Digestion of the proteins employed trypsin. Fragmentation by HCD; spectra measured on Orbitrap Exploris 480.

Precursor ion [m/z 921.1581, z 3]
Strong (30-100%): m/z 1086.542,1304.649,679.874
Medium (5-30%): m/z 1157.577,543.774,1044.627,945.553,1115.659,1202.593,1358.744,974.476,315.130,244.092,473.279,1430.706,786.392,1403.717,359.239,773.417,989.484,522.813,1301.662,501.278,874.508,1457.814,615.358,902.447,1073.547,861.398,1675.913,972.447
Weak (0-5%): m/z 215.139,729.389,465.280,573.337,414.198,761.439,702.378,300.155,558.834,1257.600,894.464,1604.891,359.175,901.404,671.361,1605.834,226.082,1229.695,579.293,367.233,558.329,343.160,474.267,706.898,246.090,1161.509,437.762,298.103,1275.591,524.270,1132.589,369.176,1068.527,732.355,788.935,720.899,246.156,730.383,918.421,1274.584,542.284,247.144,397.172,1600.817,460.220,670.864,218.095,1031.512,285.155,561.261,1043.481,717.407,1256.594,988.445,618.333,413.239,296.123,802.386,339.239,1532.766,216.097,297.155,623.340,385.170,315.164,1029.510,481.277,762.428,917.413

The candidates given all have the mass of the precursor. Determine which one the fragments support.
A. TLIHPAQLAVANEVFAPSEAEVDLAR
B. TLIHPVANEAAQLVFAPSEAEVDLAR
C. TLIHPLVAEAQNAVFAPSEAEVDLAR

The peptide is TLIHPAQLAVANEVFAPSEAEVDLAR (A). Matches among the b and y ions: 33 for A, 22 for B and 22 for C.

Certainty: high, 99%
Fragment annotation: 215.139 -> b2, 216.097 -> internal-NE-CO, 226.082 -> internal-NE-H2O, 244.092 -> internal-NE, 246.156 -> y2, 247.144 -> internal-VF, 285.155 -> internal-VAN, 297.155 -> internal-PAQ, 315.130 -> internal-ANE, 343.160 -> internal-NEV, 359.239 -> y3, 385.170 -> internal-APSE, 414.198 -> internal-VANE, 437.762 -> b8²⁺, 465.280 -> b4, 473.279 -> b9²⁺, 474.267 -> y4, 481.277 -> internal-PAQLA, 522.813 -> b10²⁺, 543.774 -> y10²⁺, 558.329 -> b11²⁺, 558.834 -> b11²⁺+i, 573.337 -> y5, 579.293 -> y11²⁺, 615.358 -> b12²⁺, 670.864 -> b13-H2O²⁺, 671.361 -> b13-NH3²⁺, 679.874 -> b13²⁺, 702.378 -> y6, 720.899 -> b14-NH3²⁺, 761.439 -> b7, 773.417 -> y7, 874.508 -> b8, 902.447 -> y8, 945.553 -> b9, 989.484 -> y9, 1044.627 -> b10, 1068.527 -> y10-H2O, 1086.542 -> y10, 1115.659 -> b11, 1157.577 -> y11, 1229.695 -> b12, 1304.649 -> y12, 1358.744 -> b13, 1403.717 -> y13, 1457.814 -> b14, 1532.766 -> y14, 1604.891 -> b15, 1675.913 -> b16
Looks chimeric with: ELGLEVEVLEEDELAR/2 at m/z 921.97, with 300.155 -> b3, 413.239 -> b4, 542.284 -> b5, 732.355 -> y6, 861.398 -> y7, 974.476 -> y8, 1073.547 -> y9, 1202.593 -> y10, 1301.662 -> y11, 1430.706 -> y12